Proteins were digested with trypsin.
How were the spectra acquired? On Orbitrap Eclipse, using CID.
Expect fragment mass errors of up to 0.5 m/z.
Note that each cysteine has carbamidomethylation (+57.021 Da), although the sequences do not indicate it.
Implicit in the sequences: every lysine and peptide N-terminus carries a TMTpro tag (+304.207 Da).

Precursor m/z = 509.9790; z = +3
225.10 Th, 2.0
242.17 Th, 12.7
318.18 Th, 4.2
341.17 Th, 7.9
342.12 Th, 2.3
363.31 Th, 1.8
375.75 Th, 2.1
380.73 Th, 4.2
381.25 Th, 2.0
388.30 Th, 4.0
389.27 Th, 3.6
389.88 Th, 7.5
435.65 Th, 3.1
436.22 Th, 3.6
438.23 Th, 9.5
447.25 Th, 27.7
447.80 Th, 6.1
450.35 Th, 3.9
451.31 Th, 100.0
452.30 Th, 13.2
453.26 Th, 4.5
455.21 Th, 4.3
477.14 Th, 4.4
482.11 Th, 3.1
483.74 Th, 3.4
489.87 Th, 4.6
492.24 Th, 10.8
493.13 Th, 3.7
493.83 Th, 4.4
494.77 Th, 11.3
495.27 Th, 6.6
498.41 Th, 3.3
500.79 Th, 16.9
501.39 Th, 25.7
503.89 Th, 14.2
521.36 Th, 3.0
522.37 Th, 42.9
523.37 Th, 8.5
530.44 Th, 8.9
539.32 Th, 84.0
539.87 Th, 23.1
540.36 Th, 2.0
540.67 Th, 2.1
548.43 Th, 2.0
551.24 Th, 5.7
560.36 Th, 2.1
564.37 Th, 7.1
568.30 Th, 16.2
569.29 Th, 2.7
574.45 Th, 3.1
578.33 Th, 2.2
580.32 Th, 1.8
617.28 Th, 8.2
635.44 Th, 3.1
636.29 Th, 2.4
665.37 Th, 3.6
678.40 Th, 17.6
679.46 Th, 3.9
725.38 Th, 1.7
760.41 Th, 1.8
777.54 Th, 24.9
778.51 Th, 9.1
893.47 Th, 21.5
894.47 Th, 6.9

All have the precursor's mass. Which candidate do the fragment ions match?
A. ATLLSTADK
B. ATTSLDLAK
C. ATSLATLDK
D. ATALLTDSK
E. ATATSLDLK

B; ATTSLDLAK. Matching b and y ions: 2 for A, 10 for B, 4 for C, 3 for D and 5 for E.

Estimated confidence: 99%
What each peak is: {"451.31": "y1", "522.37": "y2", "635.44": "y3", "375.75": "y4 2+", "578.33": "b3", "665.37": "b4", "893.47": "b6", "447.25": "b6 2+", "503.89": "b7 2+", "539.32": "b8 2+", "560.36": "b3-H2O", "438.23": "b6-H2O 2+", "494.77": "b7-H2O 2+", "530.44": "b8-H2O 2+", "452.30": "y1 iso1", "523.37": "y2 iso1", "894.47": "b6 iso1"}